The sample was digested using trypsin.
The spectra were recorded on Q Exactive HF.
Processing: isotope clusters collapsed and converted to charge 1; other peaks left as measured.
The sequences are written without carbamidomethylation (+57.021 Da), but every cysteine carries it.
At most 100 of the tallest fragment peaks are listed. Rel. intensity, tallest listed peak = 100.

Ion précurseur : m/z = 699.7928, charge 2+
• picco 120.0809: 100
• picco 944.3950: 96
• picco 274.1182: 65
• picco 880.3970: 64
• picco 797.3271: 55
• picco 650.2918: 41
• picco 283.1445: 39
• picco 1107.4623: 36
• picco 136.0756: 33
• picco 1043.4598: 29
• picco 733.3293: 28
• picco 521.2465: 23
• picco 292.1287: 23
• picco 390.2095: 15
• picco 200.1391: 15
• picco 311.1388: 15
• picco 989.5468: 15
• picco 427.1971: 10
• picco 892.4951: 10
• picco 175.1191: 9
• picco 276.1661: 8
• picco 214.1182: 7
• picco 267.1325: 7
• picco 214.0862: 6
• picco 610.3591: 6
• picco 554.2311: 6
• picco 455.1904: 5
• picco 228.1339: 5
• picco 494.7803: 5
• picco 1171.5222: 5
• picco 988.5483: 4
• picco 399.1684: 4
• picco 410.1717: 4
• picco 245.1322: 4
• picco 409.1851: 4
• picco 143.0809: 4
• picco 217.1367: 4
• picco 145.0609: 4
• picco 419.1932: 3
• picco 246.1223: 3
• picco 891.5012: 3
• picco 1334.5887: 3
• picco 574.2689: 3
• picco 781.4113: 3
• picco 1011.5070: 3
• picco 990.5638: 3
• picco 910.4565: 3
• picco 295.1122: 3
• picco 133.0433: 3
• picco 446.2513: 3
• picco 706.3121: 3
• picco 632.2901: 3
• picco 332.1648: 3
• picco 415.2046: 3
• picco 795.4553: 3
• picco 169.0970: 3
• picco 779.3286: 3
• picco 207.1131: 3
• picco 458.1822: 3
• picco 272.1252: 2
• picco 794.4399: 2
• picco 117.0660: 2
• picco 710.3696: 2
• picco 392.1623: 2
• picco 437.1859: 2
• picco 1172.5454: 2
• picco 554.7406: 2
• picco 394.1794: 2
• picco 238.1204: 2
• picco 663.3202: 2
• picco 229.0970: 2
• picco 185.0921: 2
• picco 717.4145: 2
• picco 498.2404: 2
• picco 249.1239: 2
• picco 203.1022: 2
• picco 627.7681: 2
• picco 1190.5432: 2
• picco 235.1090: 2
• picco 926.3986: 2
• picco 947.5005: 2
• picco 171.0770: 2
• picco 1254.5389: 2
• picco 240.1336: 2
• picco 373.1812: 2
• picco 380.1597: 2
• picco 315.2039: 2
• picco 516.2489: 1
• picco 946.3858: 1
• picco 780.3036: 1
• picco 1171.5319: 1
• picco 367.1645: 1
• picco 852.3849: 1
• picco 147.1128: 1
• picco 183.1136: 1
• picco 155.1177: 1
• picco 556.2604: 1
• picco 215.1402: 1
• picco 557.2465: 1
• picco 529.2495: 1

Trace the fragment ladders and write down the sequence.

Taking the precursor at m/z 699.7928 with its charge of 2+, we get a neutral mass of 1397.571 Da.

Start at 19.018 (water plus a proton) and follow the y series from the C-terminus:
y1 175.1191: +156.1013 = R
y2 276.1661: +101.0470 = T
y3 390.2095: +114.0434 = N
y4 521.2465: +131.0370 = M
y5 650.2918: +129.0453 = E
y6 797.3271: +147.0353 = M(+15.99)
y7 944.3950: +147.0679 = F
y8 1107.4623: +163.0673 = Y
y9 1254.5389: +147.0766 = F
Taking the last y ion from MH+ leaves 144.04 = maybe G + S; order not shown

Here is the b series, read from the N-terminus and starting from a proton (1.007):
b2 145.0609: +144.0536 = maybe G + S; order not shown
b3 292.1287: +147.0678 = F
b4 455.1904: +163.0617 = Y

Putting the steps together: [144.0536 Da]FYFM[+15.9949]EMNTR. This is not a full sequence.

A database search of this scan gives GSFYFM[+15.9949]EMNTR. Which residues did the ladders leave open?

GS accounts for the 144.0536 gap (calc. 144.053).
Peptide mass: 1397.574 Da (calculated).

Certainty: 0.99
Fragment annotation: y1 (175.1191); y2 (276.1661); y3 (390.2095); y4 (521.2465); y5 (650.2918); y6 (797.3271); y6++ (399.1684); y7 (944.3950); y8 (1107.4623); y8++ (554.2311); y9 (1254.5389); y9++ (627.7681); b2 (145.0609); b3 (292.1287); b4 (455.1904); y3-NH3 (373.1812); y6-CH4SO (733.3293); y6-NH3 (780.3036); y7-CH4SO (880.3970); y8-CH4SO (1043.4598); b3-H2O (274.1182); b4-H2O (437.1859); a2 (117.0660); a4 (427.1971); SF-CO internal (207.1131); SF internal (235.1090); FY-CO internal (283.1445); FM[+15.9949] internal (295.1122); FY internal (311.1388); imm(F) (120.0809); imm(Y) (136.0756)